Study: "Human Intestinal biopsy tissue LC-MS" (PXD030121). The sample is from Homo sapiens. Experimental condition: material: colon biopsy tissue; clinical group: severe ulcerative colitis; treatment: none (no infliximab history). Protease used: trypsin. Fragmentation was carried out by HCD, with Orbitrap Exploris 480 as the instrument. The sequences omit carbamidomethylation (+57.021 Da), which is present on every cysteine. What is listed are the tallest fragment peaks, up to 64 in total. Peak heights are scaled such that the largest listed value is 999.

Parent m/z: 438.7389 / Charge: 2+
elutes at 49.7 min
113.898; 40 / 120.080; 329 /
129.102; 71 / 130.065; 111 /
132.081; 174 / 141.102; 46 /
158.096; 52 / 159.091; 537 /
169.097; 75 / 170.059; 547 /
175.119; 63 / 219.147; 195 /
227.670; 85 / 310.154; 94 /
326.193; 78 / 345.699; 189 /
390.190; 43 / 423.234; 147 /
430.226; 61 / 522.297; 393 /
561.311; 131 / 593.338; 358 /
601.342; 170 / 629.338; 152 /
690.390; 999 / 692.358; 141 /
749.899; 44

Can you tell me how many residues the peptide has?
Peptide length = 7 residues.

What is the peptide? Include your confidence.
- WPAVFTR	99%

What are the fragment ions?
120.08,immonium F
141.10,internal PA-28
159.09,immonium W
169.10,internal PA
175.12,y1
345.70,y6^2+
423.23,y3
430.23,precursor-17^2+
522.30,y4
593.34,y5
690.39,y6

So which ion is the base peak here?
The peak at m/z 690.390 is y6: the last 6 residues (PAVFTR), charge 1+.

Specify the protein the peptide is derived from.
Putative macrophage stimulating 1-like protein (MST1L, Q2TV78), residues 694 to 700 (shared; other genes: 1).

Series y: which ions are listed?
y1, y3, y4, y5 and y6.